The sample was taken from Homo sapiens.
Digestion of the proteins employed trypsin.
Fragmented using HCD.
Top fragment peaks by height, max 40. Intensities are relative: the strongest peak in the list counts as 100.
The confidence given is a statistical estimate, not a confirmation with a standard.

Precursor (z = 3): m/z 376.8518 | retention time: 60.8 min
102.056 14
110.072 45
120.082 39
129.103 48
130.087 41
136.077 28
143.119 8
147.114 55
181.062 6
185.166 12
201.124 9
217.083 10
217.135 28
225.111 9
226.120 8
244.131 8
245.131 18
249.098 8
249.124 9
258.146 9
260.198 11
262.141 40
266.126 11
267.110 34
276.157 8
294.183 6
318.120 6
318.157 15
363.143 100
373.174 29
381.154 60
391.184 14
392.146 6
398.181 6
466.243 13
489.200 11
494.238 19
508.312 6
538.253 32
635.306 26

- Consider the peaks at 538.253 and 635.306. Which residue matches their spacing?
  Between the peaks lies a gap of 97.053, matching proline (P), for which the residue mass is 97.053.

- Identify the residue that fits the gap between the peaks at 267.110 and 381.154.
  Delta = 114.044; match: asparagine (N) (residue mass 114.043).

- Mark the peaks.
  imm. E = 102.056, imm. H = 110.072, imm. F = 120.082, y(1)-H2O = 129.103, y(1)-NH3 = 130.087, y(1) = 147.114, int PF-CO = 217.135, y(2)-H2O = 244.131, int PF = 245.131, b(2)-H2O = 249.098, y(2) = 262.141, b(2) = 267.110, y(5)++ = 318.157, b(3)-H2O = 363.143, y(3)-H2O = 373.174, b(3) = 381.154, y(3) = 391.184, int FED = 392.146, a(4) = 466.243, int PFED = 489.200, b(4) = 494.238, y(4) = 538.253, y(5) = 635.306

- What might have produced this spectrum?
  HENIPFEDK
Estimated confidence: 99%
Next best: none

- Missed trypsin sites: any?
  Zero missed sites.

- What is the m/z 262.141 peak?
  The peak at m/z 262.141 belongs to y(2), i.e. the last 2 residues (DK), charge 1+.